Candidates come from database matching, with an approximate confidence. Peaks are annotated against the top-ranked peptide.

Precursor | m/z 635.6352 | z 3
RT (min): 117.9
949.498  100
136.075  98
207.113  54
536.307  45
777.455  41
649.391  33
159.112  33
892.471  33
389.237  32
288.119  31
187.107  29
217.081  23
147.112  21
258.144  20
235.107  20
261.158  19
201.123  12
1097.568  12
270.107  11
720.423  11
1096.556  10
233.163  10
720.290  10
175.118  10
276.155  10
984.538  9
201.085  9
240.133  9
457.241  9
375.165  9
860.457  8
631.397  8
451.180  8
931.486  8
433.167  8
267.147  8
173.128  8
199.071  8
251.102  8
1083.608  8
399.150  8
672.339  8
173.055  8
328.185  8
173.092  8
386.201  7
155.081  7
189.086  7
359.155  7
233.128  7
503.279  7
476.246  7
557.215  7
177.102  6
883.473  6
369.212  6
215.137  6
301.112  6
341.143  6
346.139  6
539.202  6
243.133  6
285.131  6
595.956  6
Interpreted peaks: 136.075 (Y immonium); 147.112 (y1); 173.055 (internal GN(+0.98)); 173.092 (internal EA-CO); 189.086 (internal SE-CO); 199.071 (internal SE-H2O); 201.085 (internal EA); 207.113 (a2); 215.137 (internal LE-CO); 217.081 (internal SE); 233.163 (internal LF-CO); 235.107 (b2); 243.133 (internal LE); 251.102 (internal YS); 258.144 (y2-H2O); 261.158 (internal LF); 270.107 (internal SEA-H2O); 276.155 (y2); 288.119 (internal SEA); 301.112 (internal GN(+0.98)GA); 359.155 (internal AESA); 389.237 (y3); 433.167 (b4-H2O); 451.180 (b4); 536.307 (y4); 649.391 (y5); 720.290 (b7-H2O); 720.423 (y6); 777.455 (y7); 892.471 (y8); 931.486 (y9-H2O); 949.498 (y9); 1096.556 (y10); 1097.568 (y10 isotope)
Call: AYSEAESAFGN(+0.98)GALFLEK
Probability correct: 99%
Close rivals: none
Modified residues: deamidation on N11
Backbone bonds with an ion: 12 of 17
Protein match: pyruvate carboxylase (MEDL_25754, A0A8S3RTJ0)
Species: Mytilus edulis
Neutral mass: 1903.884 Da

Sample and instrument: The sample is from Mytilus edulis. The proteins had been digested by trypsin. Instrument for these spectra: Q Exactive.